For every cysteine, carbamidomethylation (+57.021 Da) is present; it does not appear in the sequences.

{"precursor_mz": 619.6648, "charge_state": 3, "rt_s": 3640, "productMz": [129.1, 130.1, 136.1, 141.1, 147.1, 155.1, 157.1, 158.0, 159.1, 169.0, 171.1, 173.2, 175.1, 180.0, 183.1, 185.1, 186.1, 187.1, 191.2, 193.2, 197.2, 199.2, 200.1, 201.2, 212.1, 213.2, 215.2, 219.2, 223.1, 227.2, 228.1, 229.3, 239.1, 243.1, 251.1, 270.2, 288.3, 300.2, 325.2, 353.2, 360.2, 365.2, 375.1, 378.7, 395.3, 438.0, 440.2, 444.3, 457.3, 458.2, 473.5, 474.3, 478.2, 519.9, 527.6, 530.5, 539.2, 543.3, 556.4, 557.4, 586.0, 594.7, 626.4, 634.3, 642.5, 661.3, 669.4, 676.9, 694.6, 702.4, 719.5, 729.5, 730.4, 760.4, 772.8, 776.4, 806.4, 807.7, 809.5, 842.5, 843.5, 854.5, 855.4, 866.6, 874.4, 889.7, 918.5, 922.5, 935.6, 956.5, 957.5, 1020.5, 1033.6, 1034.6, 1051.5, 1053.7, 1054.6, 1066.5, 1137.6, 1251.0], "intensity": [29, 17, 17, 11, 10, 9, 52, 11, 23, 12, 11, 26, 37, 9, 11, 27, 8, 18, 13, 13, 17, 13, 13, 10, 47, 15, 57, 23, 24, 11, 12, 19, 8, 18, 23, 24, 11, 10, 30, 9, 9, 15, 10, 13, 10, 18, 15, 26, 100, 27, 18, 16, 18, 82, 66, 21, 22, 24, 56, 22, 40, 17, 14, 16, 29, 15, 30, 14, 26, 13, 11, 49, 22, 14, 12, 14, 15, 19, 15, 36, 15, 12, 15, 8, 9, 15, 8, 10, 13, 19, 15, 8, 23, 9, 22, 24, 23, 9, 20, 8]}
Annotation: y1-H2O (157.1), y1 (175.1), a2 (215.2), b2 (243.1), b4-H2O (353.2), y3 (360.2), y4 (457.3), y4 13C (458.2), y5 (556.4), y5 13C (557.4), b11-H2O++ (586.0), y6 (669.4), y12++ (694.6), b7-H2O (702.4), y7 (806.4), b9 (922.5), y8 (935.6), b10 (1051.5), y9 (1066.5), y10 (1137.6), y11 (1251.0)
Best hit: ELAGVHLAMEHLVPANR
Conf.: 99%
PTMs: none
Elemental formula: C81H133N25O23S
Monoisotopic mass: 1855.9727 Da
Precursor mass error: -0.1 ppm
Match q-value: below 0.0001
Protein: Glutamate synthase, NADH/nadph, small subunit (MSMEG_3226, A0QXA2)
Residues: 261-277
Precursor neutral mass: 1855.973 Da
Order not fixed by the main ion series: E1-L2, A3-V5, A15-N16

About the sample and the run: Organism: Mycolicibacterium smegmatis. Experimental condition: material: whole cells; medium: Middlebrook 7H9; time: mid-exponential phase (OD600 0.8); genotype: wild type. Enzymatic digestion was performed using trypsin. Data were collected on Orbitrap Fusion. Expect fragment mass errors of up to 0.5 m/z.